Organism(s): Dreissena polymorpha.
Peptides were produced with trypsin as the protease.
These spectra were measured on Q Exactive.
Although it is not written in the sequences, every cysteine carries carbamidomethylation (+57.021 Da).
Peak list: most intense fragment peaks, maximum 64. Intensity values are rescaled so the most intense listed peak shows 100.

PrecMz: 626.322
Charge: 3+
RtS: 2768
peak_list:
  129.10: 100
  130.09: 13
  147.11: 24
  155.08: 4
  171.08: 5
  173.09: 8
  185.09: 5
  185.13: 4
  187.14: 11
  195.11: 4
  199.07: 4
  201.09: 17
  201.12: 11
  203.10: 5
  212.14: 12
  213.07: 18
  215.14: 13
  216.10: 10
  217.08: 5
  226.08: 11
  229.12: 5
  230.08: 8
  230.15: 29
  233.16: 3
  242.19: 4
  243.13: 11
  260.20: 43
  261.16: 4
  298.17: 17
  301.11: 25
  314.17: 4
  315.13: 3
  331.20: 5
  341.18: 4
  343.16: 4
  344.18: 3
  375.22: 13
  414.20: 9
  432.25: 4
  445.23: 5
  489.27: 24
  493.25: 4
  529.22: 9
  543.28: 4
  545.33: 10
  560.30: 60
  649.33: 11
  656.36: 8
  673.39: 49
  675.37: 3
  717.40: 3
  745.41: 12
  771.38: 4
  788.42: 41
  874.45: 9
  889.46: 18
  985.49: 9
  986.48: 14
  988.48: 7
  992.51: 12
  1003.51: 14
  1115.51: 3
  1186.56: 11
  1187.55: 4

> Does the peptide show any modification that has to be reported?
No, there is none to report.

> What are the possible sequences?
TKTTLEAENTDLANDLK
ID confidence: 0.99

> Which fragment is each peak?
y1-H2O 129.10, y1-NH3 130.09, y1 147.11, internal-EA-CO 173.09, internal-TT-H2O 185.09, internal-LA 185.13, internal-TL-CO 187.14, internal-TD-H2O 199.07, internal-EA 201.09, internal-DL-CO 201.12, internal-TT 203.10, b2-H2O 212.14, internal-TL 215.14, internal-NT 216.10, internal-TD 217.08, internal-DL 229.12, internal-ND 230.08, b2 230.15, y2-H2O 242.19, internal-LE 243.13, y2 260.20, internal-AND 301.11, b3-NH3 314.17, internal-AEN 315.13, b3 331.20, internal-NDL 343.16, internal-TLE 344.18, y3 375.22, internal-DLAN 414.20, b4 432.25, y8(2+) 445.23, y4 489.27, y9-H2O(2+) 493.25, y5-NH3 543.28, b5 545.33, y5 560.30, b6-H2O 656.36, y6 673.39, b7 745.41, y7-NH3 771.38, y7 788.42, b8 874.45, y8 889.46, y9-H2O 985.49, y9-NH3 986.48, y9 1003.51, b11-H2O 1186.56, b11-NH3 1187.55

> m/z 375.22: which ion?
What appears at m/z 375.22 is y3, namely the last 3 residues (DLK), charge 1+.

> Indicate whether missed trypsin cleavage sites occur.
Uncut after K2; total 1.